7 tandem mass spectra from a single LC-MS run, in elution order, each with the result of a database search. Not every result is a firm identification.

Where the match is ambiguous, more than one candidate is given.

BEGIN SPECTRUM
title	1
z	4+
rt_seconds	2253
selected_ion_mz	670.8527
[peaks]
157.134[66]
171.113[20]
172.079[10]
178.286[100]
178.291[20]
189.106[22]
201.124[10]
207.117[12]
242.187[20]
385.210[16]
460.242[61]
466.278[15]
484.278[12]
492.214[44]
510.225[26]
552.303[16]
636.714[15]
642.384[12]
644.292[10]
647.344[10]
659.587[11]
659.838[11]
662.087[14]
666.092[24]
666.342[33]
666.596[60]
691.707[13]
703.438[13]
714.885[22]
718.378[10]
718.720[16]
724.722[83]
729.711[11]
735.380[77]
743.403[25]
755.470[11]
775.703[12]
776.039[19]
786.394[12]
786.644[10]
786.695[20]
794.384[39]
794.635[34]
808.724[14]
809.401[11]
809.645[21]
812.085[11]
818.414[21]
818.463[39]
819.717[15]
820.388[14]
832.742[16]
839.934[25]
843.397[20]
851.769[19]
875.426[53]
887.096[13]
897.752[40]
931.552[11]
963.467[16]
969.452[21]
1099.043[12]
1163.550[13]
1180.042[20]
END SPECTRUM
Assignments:
mz,ion
242.187,b2
466.278,y8++
642.384,b6
666.596,p-NH3++++
703.438,y6
755.470,b7
776.039,y22+++
809.401,b16-NH3++
818.463,y7
875.426,b17++
931.552,y8
963.467,y18++
1099.043,y21++
ID: K[Methyl]VLESAIANAEHNDGADIDDLKVTK
Probability correct: 20%
Also possible: KVLE[Methyl]SAIANAEHNDGADIDDLKVTK (prob. 15%); something else (prob. 65%)
Same sequence; the site is what is uncertain.

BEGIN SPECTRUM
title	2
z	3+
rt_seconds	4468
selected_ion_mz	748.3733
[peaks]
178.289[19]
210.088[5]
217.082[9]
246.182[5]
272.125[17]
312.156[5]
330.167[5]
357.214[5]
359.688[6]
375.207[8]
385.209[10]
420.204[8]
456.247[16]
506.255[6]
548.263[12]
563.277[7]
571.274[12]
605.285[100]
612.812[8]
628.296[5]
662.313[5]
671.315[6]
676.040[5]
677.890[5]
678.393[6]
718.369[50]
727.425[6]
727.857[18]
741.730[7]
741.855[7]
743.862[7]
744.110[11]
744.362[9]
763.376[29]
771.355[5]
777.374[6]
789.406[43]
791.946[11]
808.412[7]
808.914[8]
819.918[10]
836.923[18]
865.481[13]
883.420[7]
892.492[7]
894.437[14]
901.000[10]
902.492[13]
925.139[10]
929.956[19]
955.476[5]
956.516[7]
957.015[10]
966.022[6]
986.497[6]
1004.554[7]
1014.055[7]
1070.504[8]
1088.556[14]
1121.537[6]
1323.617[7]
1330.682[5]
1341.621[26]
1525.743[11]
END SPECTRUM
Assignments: none
ID: unidentified

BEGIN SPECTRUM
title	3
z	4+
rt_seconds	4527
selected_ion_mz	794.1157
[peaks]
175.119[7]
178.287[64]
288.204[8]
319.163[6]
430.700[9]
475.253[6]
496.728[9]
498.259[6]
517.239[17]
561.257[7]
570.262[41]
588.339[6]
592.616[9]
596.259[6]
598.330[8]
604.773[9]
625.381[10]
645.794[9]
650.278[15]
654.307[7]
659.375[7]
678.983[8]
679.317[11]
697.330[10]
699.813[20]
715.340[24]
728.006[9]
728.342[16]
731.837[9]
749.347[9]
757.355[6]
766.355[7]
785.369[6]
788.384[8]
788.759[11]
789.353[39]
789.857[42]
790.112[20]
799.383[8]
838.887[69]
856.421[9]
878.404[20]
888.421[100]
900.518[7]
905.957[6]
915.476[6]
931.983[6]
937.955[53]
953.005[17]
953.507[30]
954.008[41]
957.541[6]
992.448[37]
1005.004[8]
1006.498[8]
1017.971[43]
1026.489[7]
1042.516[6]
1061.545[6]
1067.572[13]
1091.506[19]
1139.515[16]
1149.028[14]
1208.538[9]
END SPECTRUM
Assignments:
mz,ion
175.119,y1
288.204,y2
430.700,b8-H2O++
496.728,b9++
517.239,b5
561.257,b10-H2O++
570.262,b10++
592.616,y14+++
625.381,y5
650.278,b11++
678.983,y16+++
679.317,y16+++ isotope
697.330,b7-H2O
699.813,b12++
715.340,b7
728.006,y17+++
728.342,y17+++ isotope
731.837,y11++
749.347,b13++
757.355,y12-CH4SO++
789.353,y12++
789.857,p-NH3++++
790.112,p-NH3++++ isotope
838.887,y13++
856.421,y14-CH4SO++
878.404,b8
888.421,y14++
905.957,y15-CH4SO++
937.955,y15++
992.448,b9
1017.971,y16++
1091.506,y17++
1139.515,b10
ID: RTDGSPTYNFC[Carbamidomethyl]VVVDDW[Dioxidation]DM[Oxidation]EITHVIR
Probability correct: 80%
Also possible: something else (prob. 20%)

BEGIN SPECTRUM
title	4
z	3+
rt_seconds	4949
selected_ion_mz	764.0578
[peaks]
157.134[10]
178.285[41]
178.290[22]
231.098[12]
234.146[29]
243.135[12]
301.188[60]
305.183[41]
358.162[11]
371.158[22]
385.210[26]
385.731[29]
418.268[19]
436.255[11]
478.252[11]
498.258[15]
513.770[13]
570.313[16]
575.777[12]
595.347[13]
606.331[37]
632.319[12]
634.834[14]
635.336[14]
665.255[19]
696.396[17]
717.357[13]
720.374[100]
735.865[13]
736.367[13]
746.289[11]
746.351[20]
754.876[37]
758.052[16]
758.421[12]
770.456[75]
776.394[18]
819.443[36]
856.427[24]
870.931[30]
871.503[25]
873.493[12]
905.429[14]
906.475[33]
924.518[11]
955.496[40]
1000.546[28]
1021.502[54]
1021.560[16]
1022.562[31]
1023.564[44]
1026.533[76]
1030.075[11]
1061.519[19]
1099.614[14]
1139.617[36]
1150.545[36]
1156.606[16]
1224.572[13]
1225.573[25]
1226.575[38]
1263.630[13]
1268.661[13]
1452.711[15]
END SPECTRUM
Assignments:
mz,ion
234.146,y2
243.135,LE internal
305.183,y3
358.162,LED internal
385.210,b4
418.268,y4
575.777,y11++
595.347,b6
606.331,y6
632.319,y12++
696.396,b7
720.374,y7
758.052,p-NH3+++
819.443,y8
856.427,b8
906.475,y9
955.496,b9
1021.502,y10
1026.533,b10
1139.617,b11
1150.545,y11
1263.630,y12
1268.661,b12
1452.711,b14-H2O
ID: LGVDPLTC[Carbamidomethyl]VALEDSVNGMIASK via the M+1 peak
Probability correct: 99%
Mods: carbamidomethylation on C8
Molecular formula: C97H165N25O34S2
Cleavages seen: 15 of 21
Residues the ladder does not order: L1-D4, P5-L6, G17-M18, S21-K22

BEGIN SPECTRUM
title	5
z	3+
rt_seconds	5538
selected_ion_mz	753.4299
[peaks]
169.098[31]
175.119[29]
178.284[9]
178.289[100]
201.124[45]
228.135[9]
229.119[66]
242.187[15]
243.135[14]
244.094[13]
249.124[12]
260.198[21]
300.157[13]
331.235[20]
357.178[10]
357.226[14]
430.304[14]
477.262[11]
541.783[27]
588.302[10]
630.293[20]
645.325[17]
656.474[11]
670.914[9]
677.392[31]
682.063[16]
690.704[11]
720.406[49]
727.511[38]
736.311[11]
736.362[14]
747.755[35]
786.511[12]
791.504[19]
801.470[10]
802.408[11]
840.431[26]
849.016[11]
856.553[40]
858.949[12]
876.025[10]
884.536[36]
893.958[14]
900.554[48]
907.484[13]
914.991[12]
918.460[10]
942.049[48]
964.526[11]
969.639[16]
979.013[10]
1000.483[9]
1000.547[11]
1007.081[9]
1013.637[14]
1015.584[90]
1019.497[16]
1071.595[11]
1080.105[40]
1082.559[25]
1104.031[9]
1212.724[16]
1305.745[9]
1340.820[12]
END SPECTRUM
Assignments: none
ID: no reliable match

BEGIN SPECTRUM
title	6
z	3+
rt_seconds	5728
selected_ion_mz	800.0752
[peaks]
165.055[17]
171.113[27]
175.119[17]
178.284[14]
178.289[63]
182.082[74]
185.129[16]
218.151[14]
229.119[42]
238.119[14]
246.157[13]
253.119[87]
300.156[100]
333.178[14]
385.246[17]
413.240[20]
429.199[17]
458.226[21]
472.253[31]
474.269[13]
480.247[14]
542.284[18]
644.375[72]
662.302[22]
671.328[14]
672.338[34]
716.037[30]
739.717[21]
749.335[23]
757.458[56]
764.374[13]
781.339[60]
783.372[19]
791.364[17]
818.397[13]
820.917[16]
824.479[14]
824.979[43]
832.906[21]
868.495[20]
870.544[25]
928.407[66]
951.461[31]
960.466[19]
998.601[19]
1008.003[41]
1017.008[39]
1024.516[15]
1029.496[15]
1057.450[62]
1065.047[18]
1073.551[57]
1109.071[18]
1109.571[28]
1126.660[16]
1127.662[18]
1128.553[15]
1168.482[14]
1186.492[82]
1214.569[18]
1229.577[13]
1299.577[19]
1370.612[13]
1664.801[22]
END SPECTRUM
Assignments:
mz,ion
171.113,b2
182.082,y1
253.119,y2
300.156,b3
458.226,b5
783.372,b14++
832.906,b15++
951.461,b18-H2O++
960.466,b18++
1008.003,b19-H2O++
1017.008,b19++
1065.047,b20-NH3++
1073.551,b20++
1109.071,b21++
1109.571,b21++ isotope
1664.801,b15
ID: AVEGTPFEC[Carbamidomethyl]LKDAFVGPTLIAY
Probability correct: 90%
Mods: carbamidomethylation on C9
Molecular formula: C111H168N24O33S
Cleavages seen: 9 of 21
Cleavage: one end was not made by the enzyme
Residues the ladder does not order: A1-V2, G4-T5, P6-F14, G16-T18

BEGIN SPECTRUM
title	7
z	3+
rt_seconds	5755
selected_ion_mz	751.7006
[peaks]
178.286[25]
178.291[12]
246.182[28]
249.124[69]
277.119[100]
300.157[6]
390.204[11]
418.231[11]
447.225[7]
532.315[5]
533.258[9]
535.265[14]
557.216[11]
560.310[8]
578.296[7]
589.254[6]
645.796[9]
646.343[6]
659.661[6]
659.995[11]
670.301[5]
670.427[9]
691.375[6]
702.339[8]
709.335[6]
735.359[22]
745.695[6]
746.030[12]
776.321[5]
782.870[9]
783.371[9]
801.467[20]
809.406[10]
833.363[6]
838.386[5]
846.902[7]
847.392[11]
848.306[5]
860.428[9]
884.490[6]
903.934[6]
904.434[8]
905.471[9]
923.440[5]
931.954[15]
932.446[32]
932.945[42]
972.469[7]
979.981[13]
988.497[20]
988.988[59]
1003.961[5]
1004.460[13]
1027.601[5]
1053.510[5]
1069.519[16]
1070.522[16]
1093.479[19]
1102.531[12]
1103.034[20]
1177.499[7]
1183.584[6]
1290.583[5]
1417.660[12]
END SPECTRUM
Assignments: none
ID: none found

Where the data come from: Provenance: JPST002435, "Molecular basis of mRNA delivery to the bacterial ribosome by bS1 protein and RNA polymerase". The biological source of the sample is Escherichia coli. The proteins had been digested by trypsin. Spectra were recorded on Orbitrap Fusion Lumos using HCD fragmentation.